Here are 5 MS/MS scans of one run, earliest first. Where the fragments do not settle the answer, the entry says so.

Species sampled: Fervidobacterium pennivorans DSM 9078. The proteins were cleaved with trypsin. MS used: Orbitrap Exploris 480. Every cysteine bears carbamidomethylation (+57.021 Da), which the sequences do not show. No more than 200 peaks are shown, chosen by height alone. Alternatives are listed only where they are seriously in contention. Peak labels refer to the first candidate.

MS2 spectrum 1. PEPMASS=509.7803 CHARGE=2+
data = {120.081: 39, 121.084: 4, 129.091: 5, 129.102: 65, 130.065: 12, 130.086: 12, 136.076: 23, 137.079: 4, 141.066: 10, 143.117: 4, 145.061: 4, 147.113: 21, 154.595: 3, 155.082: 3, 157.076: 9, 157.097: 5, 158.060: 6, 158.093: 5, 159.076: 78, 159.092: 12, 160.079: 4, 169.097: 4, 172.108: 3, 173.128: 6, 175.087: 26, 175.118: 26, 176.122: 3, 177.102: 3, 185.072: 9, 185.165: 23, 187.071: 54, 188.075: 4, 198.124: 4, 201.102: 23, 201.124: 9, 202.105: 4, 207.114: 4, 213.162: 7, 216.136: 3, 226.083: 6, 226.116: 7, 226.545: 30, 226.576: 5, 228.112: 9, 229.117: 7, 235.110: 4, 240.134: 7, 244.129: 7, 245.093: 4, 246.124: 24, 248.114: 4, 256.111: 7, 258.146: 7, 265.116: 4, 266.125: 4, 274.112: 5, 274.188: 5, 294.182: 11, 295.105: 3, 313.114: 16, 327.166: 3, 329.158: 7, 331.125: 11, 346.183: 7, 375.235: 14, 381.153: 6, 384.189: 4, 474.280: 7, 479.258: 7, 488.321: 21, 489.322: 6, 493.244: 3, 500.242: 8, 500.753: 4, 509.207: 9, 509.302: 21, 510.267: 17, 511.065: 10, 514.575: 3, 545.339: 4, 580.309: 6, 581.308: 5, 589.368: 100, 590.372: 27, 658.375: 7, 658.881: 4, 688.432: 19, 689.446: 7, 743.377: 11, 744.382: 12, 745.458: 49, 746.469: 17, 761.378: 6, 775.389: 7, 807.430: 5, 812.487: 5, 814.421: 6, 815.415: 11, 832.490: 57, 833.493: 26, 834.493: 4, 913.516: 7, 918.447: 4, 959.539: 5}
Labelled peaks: 175.12 (y1) | 274.19 (y2) | 375.24 (y3) | 488.32 (y4) | 589.37 (y5) | 688.43 (y6) | 745.46 (y7) | 832.49 (y8) | 187.07 (b2) | 331.13 (b4) | 158.09 (y1-NH3) | 313.11 (b4-H2O) | 159.08 (a2) | 129.10 (int. GV-CO) | 145.06 (int. SG) | 157.10 (int. GV) | 173.13 (int. VT-CO) | 201.12 (int. VT) | 240.13 (int. GVT-H2O) | 244.13 (int. SGV) | 258.15 (int. GVT) | 160.08 (a2 13C) | 176.12 (y1 13C) | 188.08 (b2 13C) | 489.32 (y4 13C) | 590.37 (y5 13C) | 833.49 (y8 13C) | 834.49 (y8 13C2)
Sequences that fit:
1. DASGVTLTVR	almost certain
Elemental formula: C42H75N13O16
Bonds covered: 8 of 9
Termini: one end was not made by the enzyme

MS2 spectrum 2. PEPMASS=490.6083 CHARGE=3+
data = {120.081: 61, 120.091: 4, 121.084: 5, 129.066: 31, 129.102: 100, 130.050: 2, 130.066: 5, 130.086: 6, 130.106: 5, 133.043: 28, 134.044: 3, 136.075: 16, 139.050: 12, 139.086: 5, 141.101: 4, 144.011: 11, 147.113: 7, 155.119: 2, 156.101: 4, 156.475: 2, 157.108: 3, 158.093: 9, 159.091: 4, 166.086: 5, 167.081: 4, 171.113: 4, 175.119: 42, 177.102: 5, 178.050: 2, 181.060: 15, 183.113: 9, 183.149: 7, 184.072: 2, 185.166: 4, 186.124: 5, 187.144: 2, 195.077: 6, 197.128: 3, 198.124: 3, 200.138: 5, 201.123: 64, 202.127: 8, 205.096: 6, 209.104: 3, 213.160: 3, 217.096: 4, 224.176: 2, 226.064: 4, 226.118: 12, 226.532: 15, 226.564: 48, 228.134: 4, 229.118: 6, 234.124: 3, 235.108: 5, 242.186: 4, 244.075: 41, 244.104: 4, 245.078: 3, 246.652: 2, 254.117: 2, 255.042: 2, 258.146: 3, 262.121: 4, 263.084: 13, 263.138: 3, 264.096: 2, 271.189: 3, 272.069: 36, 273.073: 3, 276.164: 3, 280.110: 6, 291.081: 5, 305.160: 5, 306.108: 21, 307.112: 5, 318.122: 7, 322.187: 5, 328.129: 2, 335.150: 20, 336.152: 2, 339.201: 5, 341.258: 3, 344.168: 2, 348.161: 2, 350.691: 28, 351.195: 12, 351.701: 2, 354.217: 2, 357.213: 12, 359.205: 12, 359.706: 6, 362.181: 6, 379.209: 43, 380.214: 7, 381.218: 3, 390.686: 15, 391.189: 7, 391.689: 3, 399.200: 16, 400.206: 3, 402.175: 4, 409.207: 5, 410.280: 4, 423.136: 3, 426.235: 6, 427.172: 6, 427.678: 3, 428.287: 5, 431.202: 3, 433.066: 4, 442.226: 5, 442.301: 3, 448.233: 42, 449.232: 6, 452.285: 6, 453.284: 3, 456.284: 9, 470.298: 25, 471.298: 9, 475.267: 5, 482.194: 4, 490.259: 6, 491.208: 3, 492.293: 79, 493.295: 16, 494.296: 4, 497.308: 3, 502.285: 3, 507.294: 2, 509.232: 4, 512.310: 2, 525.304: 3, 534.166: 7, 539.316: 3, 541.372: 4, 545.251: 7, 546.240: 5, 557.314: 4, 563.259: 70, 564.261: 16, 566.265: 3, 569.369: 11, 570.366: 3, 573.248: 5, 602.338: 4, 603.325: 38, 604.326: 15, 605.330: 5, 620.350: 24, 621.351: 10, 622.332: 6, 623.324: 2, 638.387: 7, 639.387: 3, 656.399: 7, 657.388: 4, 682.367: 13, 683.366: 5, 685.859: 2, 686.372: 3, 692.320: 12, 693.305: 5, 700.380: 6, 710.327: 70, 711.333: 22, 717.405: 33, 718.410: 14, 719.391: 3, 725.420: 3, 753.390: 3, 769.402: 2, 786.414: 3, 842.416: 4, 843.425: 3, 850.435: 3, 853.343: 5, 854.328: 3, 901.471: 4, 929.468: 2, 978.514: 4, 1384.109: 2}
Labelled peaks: no ion series assigned
Sequences that fit: unidentified

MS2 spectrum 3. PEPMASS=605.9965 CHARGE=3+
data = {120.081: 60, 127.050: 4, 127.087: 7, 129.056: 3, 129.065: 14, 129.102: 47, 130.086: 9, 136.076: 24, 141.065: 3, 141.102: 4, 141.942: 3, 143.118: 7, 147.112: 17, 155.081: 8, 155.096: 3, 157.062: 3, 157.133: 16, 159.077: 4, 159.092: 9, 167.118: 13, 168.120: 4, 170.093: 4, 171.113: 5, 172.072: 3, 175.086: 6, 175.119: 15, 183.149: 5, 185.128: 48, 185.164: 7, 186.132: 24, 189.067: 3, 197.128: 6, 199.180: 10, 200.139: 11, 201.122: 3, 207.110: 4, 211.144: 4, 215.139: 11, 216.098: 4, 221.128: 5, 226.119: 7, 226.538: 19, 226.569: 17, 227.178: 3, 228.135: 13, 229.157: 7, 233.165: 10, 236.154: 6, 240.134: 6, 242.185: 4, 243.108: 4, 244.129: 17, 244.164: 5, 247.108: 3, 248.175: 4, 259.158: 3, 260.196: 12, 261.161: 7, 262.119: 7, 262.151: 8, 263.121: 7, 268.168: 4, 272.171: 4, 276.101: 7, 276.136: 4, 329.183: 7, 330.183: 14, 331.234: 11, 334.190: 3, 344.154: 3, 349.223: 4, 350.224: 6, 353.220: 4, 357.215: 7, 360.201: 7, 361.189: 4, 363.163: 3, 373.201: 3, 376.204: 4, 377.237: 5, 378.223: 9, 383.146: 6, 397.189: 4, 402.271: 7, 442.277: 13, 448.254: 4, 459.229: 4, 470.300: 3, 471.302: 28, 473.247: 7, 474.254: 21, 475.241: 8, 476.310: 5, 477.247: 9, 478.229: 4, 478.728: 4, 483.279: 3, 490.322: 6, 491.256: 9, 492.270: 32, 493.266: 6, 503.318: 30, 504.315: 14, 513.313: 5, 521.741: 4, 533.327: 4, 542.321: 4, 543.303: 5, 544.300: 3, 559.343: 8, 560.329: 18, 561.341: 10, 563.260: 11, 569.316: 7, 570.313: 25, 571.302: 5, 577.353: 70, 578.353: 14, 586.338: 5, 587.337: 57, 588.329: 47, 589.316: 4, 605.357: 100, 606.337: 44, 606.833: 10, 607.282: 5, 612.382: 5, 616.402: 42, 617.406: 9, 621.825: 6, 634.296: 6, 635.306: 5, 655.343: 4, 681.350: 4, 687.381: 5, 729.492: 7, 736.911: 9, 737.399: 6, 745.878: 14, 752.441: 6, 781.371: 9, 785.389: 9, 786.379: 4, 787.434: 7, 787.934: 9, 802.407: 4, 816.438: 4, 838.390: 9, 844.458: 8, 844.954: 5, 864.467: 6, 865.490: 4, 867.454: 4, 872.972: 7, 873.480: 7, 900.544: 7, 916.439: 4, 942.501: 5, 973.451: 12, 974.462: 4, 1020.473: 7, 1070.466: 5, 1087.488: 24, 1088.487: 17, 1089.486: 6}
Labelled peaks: 147.11 (y1) | 260.20 (y2) | 331.23 (y3) | 402.27 (y4) | 503.32 (y5) | 616.40 (y6) | 729.49 (y7) | 900.54 (y9) | 687.38 (y13++) | 736.91 (y14++) | 787.43 (y15++) | 844.46 (y16++) | 872.97 (y17++) | 129.07 (b2) | 243.11 (b3) | 344.15 (b4) | 785.39 (b8) | 916.44 (b9) | 973.45 (b10) | 1087.49 (b11) | 129.10 (y1-H2O) | 130.09 (y1-NH3) | 242.19 (y2-H2O) | 864.47 (y17-NH3++) | 478.23 (b10-H2O++) | 1070.47 (b11-NH3) | 478.73 (b10-H2O++ 13C) | 617.41 (y6 13C) | 787.93 (y15++ 13C) | 844.95 (y16++ 13C) | 873.48 (y17++ 13C) | 974.46 (b10 13C) | 1088.49 (b11 13C) | 1089.49 (b11 13C2)
Sequences that fit:
1. AGNTVREGMGNIITAALK	almost certain
Elemental formula: C76H134N24O25S
Bonds covered: 15 of 17
Termini: one end was not made by the enzyme

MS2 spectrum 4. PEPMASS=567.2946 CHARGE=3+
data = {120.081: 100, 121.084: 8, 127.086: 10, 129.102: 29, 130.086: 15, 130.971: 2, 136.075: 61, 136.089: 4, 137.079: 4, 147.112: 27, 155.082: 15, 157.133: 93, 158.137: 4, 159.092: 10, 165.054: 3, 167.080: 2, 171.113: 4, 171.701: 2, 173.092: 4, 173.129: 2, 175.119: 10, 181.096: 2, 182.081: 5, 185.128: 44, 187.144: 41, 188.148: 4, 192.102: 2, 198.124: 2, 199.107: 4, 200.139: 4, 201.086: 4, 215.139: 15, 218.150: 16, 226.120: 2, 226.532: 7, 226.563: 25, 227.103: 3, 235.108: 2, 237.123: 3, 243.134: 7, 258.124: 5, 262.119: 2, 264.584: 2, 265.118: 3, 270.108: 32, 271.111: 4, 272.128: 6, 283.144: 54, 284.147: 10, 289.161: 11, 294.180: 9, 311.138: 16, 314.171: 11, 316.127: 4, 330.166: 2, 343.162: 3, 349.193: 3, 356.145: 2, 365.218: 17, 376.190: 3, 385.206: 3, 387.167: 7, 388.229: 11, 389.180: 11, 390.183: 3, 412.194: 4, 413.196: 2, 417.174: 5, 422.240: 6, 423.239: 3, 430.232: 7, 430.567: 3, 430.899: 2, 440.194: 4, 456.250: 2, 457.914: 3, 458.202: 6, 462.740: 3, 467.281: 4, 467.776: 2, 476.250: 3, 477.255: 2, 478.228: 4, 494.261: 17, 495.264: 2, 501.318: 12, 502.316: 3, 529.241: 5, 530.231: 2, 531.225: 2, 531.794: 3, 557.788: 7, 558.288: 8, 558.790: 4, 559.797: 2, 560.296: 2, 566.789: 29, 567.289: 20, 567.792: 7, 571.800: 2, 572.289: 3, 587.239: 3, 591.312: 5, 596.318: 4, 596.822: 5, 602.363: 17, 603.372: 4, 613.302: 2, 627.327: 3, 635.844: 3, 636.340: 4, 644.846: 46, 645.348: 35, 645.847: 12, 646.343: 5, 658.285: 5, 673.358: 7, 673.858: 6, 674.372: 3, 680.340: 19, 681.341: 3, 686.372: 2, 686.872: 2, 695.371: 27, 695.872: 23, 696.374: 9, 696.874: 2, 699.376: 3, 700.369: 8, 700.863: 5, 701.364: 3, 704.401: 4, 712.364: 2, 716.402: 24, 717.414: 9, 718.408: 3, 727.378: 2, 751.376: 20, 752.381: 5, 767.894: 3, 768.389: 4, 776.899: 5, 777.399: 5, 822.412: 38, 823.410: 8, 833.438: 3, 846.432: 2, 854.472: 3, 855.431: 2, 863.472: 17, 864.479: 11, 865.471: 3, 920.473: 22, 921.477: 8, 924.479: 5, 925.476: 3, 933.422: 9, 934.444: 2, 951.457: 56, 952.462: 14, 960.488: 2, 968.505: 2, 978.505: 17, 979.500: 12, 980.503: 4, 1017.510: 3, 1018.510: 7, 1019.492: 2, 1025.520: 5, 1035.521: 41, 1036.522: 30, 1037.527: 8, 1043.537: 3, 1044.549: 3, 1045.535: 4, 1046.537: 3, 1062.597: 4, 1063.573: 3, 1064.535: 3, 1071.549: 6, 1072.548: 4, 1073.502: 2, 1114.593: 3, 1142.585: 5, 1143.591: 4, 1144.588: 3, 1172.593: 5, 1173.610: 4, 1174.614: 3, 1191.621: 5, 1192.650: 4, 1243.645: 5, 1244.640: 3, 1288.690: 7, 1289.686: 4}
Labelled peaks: 147.11 (y1) | 218.15 (y2) | 365.22 (y3) | 422.24 (y4) | 467.28 (y8++) | 1062.60 (y9) | 531.79 (y9++) | 1191.62 (y10) | 596.32 (y10++) | 1288.69 (y11) | 644.85 (y11++) | 430.23 (y11+++) | 695.37 (y12++) | 776.90 (y13++) | 311.14 (b2) | 412.19 (b3) | 777.40 (b13++) | 129.10 (y1-H2O) | 130.09 (y1-NH3) | 200.14 (y2-H2O) | 1173.61 (y10-H2O) | 635.84 (y11-H2O++) | 636.34 (y11-NH3++) | 686.37 (y12-H2O++) | 767.89 (y13-H2O++) | 1018.51 (b8-H2O) | 1019.49 (b8-NH3) | 768.39 (b13-H2O++) | 283.14 (a2) | 356.15 (int. PEE) | 120.08 (imm(F)) | 136.08 (imm(Y)) | 121.08 (imm(F) 13C) | 137.08 (imm(Y) 13C) | 284.15 (a2 13C) | 413.20 (b3 13C) | 430.57 (y11+++ 13C) | 430.90 (y11+++ 13C2) | 596.82 (y10++ 13C) | 645.35 (y11++ 13C) | 645.85 (y11++ 13C2) | 646.34 (y11++ 13C3) | 686.87 (y12-H2O++ 13C) | 695.87 (y12++ 13C) | 696.37 (y12++ 13C2) | 696.87 (y12++ 13C3) | 1174.61 (y10-H2O 13C) | 1289.69 (y11 13C)
Sequences that fit:
1. FYTPEELREIGFAK	almost certain
Elemental formula: C80H118N18O23
Bonds covered: 10 of 13
Termini: one end was not made by the enzyme

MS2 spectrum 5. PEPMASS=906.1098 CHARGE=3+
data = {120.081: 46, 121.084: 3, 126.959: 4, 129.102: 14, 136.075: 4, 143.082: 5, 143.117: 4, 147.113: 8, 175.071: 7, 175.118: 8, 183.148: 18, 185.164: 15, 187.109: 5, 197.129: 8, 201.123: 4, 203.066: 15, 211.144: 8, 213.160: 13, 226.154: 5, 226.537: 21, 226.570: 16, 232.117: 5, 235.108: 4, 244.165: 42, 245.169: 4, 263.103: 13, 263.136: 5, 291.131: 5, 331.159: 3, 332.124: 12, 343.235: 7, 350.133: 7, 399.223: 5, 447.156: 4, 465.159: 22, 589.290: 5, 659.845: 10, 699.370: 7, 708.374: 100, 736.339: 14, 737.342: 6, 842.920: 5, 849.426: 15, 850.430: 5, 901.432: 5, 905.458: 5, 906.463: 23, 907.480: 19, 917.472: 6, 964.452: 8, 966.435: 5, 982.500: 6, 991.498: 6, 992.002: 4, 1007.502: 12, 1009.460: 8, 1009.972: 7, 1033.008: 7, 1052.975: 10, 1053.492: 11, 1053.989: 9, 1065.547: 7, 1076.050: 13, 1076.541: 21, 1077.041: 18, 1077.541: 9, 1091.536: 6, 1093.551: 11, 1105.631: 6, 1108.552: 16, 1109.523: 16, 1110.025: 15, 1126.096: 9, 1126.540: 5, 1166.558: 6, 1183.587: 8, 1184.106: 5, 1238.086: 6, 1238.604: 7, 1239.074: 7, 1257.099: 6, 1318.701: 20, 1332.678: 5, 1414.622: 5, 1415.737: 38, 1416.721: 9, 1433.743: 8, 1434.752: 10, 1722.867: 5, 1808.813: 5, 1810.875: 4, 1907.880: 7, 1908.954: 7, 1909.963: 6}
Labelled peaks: 147.11 (y1) | 244.17 (y2) | 343.24 (y3) | 1433.74 (y12) | 917.47 (y16++) | 1076.05 (y19++) | 203.07 (b2) | 350.13 (b3) | 465.16 (b4) | 129.10 (y1-H2O) | 226.15 (y2-H2O) | 1415.74 (y12-H2O) | 1416.72 (y12-NH3) | 708.37 (y12-H2O++) | 332.12 (b3-H2O) | 447.16 (b4-H2O) | 175.07 (a2) | 120.08 (imm(F)) | 121.08 (imm(F) 13C) | 245.17 (y2 13C) | 1434.75 (y12 13C)
Sequences that fit:
1. DSFDVSTEATEVTLELTRDFDVPK selected as M+2	highly likely
Elemental formula: C118H184N28O45
Bonds covered: 9 of 23